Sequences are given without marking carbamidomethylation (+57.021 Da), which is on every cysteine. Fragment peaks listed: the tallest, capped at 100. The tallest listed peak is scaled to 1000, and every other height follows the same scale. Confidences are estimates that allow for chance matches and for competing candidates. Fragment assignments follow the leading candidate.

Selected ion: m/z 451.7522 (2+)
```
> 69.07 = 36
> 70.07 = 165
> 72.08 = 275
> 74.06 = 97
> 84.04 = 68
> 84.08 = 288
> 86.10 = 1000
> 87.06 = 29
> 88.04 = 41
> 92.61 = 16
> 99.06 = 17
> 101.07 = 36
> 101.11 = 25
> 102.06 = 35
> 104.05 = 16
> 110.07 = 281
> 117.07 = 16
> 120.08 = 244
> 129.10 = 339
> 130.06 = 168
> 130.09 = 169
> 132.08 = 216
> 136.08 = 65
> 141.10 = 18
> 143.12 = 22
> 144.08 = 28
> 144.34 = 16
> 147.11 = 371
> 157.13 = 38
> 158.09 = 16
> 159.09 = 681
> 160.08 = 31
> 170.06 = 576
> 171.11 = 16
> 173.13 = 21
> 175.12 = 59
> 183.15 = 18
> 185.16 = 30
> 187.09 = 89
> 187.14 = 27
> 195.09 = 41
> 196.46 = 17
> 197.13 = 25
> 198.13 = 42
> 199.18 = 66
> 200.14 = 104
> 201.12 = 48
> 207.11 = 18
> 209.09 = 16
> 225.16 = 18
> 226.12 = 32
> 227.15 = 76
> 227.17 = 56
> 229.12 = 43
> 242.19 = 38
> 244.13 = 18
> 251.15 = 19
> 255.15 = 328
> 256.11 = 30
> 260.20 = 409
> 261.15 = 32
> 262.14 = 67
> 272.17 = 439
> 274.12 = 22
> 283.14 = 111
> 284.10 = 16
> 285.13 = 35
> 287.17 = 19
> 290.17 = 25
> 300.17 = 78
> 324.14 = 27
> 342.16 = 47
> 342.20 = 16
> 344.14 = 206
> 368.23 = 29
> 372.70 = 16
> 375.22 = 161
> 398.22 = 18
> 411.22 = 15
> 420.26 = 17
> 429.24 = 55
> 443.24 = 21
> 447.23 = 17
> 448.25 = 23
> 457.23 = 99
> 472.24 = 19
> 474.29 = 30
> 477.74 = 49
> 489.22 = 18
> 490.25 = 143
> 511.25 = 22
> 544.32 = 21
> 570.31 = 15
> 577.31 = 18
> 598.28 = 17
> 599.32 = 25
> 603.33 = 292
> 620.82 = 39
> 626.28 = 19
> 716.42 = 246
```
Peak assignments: 147.11 -> y1 +K | 260.20 -> y2 +L | 375.22 -> y3 +D | 490.25 -> y4 +D | 603.33 -> y5 +I | 716.42 -> y6 +L | 300.17 -> b2 +WL | 129.10 -> y1-H2O | 130.09 -> y1-NH3 | 242.19 -> y2-H2O | 472.24 -> y4-H2O | 272.17 -> a2 | 443.24 -> parent-NH3²⁺ | 199.18 -> internal LI-CO | 201.12 -> internal ID-CO | 227.17 -> internal LI | 229.12 -> internal ID | 342.20 -> internal LID | 344.14 -> internal IDD | 457.23 -> internal LIDD | 84.08 -> imm K-NH3 | 86.10 -> imm L/I | 88.04 -> imm D | 101.11 -> imm K | 159.09 -> imm W
Interpretation: WLIDDLK
Confidence: 99%
Alternatives: n/a
Formula: C43H67N9O12; Calculated monoisotopic mass: 901.4909 Da; Error: -1.2 ppm; Cleavages seen: 6 of 6; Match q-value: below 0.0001; Protein's organism: Sparus aurata; Order taken from the database: none

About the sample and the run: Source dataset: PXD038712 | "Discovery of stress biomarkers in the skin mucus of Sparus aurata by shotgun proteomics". The origin of the sample is Sparus aurata. Experimental condition: material: skin mucus; treatment: hypoxia. Digested with trypsin. MS used: Q Exactive.